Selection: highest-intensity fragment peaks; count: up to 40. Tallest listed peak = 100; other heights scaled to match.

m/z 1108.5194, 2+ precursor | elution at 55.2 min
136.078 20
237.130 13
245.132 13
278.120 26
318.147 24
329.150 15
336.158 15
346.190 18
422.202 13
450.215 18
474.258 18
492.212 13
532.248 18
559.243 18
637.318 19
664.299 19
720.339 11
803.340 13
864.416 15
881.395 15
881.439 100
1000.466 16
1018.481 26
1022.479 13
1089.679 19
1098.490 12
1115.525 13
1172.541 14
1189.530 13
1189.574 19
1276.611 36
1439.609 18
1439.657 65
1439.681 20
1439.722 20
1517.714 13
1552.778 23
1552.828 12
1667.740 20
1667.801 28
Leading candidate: ATYNVDIYSGNHPFYQGNR
Estimated confidence: high, 99%
Other possibilities: none close
Modifications: none
Molecular formula: C99H138N28O31
Calculated mass: 2215.0083 Da
Mass error: +7.2 ppm
Share of listed intensity explained: 60%
Bonds covered: 11 of 18
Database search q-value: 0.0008
Source protein: 50S ribosomal protein L31 (CHLRE_08g365400v5, A8J3Z3)
Protein's organism: Chlamydomonas reinhardtii
Order not fixed by the main ion series: A1-T2, N4-V5, G10-N11, P13-F14, Y15-Q16, G17-R19
Peaks accounted for: {"y7": 881.439, "y12": 1439.657, "y11": 1276.611, "y8": 1018.481, "b3-H2O": 318.147, "imm. Y": 136.078, "y14": 1667.740, "y5": 637.318, "b6": 664.299, "y3": 346.190, "b5-NH3": 532.248, "int(NVD)": 329.150, "b3": 336.158, "y7-NH3": 864.416, "y10-NH3": 1172.541, "int(YNVD)": 492.212, "int(PF)": 245.132, "y17²⁺": 1022.479, "y9-NH3": 1115.525, "y10": 1189.530, "y12²⁺": 720.339}

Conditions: The sample was sourced from Chlamydomonas reinhardtii. Conditions of this sample: strain: CC-2895 6145c mt-; genotype: wild type; material: cells; medium: Tris-acetate-phosphate (TAP); time: mid-log phase; treatment: N-propargylmaleimide labelling. Protease: trypsin. Instrument for these spectra: TripleTOF 5600.